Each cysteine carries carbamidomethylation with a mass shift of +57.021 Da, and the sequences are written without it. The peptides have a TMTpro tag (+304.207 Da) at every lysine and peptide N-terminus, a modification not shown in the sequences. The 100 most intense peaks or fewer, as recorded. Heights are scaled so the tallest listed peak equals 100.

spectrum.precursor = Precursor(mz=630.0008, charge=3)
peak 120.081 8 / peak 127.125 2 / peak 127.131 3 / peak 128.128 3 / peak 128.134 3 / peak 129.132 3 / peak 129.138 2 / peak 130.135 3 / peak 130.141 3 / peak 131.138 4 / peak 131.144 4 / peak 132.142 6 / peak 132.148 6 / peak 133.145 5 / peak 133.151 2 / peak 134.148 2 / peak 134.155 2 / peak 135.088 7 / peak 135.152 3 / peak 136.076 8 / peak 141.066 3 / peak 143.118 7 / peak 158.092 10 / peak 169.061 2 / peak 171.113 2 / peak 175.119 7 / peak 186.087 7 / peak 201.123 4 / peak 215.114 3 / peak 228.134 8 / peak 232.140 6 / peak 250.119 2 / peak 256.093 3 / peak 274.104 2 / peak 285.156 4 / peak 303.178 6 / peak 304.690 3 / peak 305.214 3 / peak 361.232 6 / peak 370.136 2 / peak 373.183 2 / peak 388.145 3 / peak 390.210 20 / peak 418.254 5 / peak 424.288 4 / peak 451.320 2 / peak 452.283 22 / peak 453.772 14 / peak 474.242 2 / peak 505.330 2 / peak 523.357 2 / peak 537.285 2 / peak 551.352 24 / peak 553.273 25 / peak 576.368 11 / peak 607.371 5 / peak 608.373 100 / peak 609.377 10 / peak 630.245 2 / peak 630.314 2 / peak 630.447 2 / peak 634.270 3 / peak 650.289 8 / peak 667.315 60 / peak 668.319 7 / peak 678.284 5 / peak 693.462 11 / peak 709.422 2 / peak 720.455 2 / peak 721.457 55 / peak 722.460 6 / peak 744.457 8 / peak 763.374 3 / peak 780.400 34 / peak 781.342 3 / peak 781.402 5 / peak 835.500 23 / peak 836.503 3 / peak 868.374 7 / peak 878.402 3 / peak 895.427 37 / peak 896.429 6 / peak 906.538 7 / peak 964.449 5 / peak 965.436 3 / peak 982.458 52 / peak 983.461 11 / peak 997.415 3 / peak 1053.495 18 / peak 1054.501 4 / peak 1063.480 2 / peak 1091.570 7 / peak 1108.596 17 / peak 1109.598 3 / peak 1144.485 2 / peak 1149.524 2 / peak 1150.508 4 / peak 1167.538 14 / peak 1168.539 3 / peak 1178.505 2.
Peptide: FVGINASDINYSAGR (0.99)
Modified residues: only the fixed ones | Calculated mass: 1886.9811 Da | Precursor mass error: -0.3 ppm | Intensity explained: 87% | Bonds covered: 14 of 14 | Organism: Mus musculus | Precursor neutral mass: 1886.981 Da | Stretches of unproven order: none
Peak annotations: {"175.119": "y(1)", "232.140": "y(2)", "303.178": "y(3)", "390.210": "y(4)", "553.273": "y(5)", "667.315": "y(6)", "780.400": "y(7)", "895.427": "y(8)", "982.458": "y(9)", "1053.495": "y(10)", "1167.538": "y(11)", "452.283": "b(1)", "551.352": "b(2)", "608.373": "b(3)", "721.457": "b(4)", "835.500": "b(5)", "906.538": "b(6)", "1108.596": "b(8)", "158.092": "y(1)-17", "215.114": "y(2)-17", "373.183": "y(4)-17", "650.289": "y(6)-17", "763.374": "y(7)-17", "878.402": "y(8)-17", "964.449": "y(9)-18", "965.436": "y(9)-17", "1149.524": "y(11)-18", "1150.508": "y(11)-17", "1091.570": "b(8)-17", "424.288": "a(1)", "523.357": "a(2)", "693.462": "a(4)", "143.118": "internal GI-28", "171.113": "internal GI", "186.087": "internal NA", "228.134": "internal IN", "256.093": "internal ASD-18", "274.104": "internal ASD", "285.156": "internal GIN", "388.145": "internal NASD", "120.081": "imm(F)", "136.076": "imm(Y)", "305.214": "tag ion", "127.125": "tag reporter", "127.131": "tag reporter", "128.128": "tag reporter", "128.134": "tag reporter", "129.132": "tag reporter", "129.138": "tag reporter", "130.135": "tag reporter", "130.141": "tag reporter", "131.138": "tag reporter", "131.144": "tag reporter", "132.142": "tag reporter", "132.148": "tag reporter", "133.145": "tag reporter", "133.151": "tag reporter", "134.148": "tag reporter", "134.155": "tag reporter", "135.152": "tag reporter", "609.377": "b(3) iso1", "668.319": "y(6) iso1", "722.460": "b(4) iso1", "781.402": "y(7) iso1", "836.503": "b(5) iso1", "896.429": "y(8) iso1", "983.461": "y(9) iso1", "1054.501": "y(10) iso1", "1109.598": "b(8) iso1", "1168.539": "y(11) iso1"}

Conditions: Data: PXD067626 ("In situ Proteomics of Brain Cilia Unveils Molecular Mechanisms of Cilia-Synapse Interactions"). The sample originates from Mus musculus. The sample: extract: streptavidin-enriched biotinylated proteins; fraction: fraction 8. Protease: trypsin. The fragmentation method was HCD.